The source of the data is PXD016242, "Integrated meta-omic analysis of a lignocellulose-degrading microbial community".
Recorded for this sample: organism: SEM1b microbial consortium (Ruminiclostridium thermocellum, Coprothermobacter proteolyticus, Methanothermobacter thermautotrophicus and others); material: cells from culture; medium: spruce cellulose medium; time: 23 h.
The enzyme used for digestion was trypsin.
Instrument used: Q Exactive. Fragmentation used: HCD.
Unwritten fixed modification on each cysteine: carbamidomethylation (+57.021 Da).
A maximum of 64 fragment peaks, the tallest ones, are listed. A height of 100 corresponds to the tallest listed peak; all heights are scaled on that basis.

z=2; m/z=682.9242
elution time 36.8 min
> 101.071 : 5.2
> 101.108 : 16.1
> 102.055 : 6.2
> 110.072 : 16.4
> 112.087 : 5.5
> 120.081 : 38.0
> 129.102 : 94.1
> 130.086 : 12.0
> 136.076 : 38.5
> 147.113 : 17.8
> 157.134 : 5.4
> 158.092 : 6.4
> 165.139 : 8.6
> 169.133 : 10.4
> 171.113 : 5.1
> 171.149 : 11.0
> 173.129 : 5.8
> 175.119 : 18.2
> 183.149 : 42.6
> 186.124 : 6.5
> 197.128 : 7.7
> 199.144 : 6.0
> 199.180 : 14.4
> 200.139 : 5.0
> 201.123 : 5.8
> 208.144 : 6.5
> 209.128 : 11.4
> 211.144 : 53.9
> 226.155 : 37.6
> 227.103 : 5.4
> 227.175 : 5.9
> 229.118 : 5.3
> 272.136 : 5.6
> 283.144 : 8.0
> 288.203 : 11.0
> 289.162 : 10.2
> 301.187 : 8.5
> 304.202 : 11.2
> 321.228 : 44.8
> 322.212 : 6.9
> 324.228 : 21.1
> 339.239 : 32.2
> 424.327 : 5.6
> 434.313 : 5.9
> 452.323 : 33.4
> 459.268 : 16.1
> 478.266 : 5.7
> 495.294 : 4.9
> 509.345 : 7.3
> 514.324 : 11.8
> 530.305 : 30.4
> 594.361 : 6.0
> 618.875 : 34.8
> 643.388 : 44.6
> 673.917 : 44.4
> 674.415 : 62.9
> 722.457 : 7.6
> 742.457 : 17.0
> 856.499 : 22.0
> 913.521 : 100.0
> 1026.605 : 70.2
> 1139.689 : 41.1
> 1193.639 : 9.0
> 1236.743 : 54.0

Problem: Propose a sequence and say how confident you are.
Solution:
1) KPLLGNVIAGLGGR | confident

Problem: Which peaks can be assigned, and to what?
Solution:
* 101.108 = a1
* 112.087 = immonium R-NH3
* 158.092 = y1-NH3
* 171.113 = internal-LG
* 175.119 = y1
* 183.149 = internal-PL-CO
* 199.180 = internal-LL-CO
* 208.144 = b2-H2O
* 209.128 = b2-NH3
* 211.144 = internal-PL
* 226.155 = b2
* 227.175 = internal-LL
* 272.136 = y3-NH3
* 289.162 = y3
* 321.228 = b3-H2O
* 322.212 = b3-NH3
* 324.228 = internal-PLL
* 339.239 = b3
* 424.327 = a4
* 434.313 = b4-H2O
* 452.323 = b4
* 459.268 = y5
* 495.294 = internal-PLLGN
* 509.345 = b5
* 530.305 = y6
* 594.361 = internal-PLLGNV
* 618.875 = y13^2
* 643.388 = y7
* 673.917 = prec-H2O^2
* 674.415 = prec-NH3^2
* 722.457 = b7
* 742.457 = y8
* 856.499 = y9
* 913.521 = y10
* 1026.605 = y11
* 1139.689 = y12
* 1236.743 = y13

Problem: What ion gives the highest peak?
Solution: m/z 913.521 is due to y10, that is, the last 10 residues (GNVIAGLGGR), charge 1+.